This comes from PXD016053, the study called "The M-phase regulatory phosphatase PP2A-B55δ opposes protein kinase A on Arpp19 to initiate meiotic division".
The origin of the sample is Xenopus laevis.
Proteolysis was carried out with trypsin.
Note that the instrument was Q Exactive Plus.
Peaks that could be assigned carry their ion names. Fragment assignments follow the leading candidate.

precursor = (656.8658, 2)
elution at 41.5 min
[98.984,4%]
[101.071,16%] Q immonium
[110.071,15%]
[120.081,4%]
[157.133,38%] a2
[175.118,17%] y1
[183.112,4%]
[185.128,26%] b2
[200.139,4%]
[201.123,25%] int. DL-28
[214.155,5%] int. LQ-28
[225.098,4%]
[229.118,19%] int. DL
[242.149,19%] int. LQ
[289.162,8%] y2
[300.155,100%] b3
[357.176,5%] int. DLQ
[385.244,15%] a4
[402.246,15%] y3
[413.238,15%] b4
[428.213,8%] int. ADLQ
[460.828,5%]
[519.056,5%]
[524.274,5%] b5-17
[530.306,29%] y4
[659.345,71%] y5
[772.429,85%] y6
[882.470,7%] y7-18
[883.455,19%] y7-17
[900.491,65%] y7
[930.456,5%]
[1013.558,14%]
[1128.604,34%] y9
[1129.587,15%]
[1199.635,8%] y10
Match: LADLQIEQLNR, 99%
Chemical formula: C56H97N17O19
Calculated mass: 1311.7147 Da
Error: +1.8 ppm
Intensity explained: 89%
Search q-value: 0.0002
Residues whose order the peaks leave open: none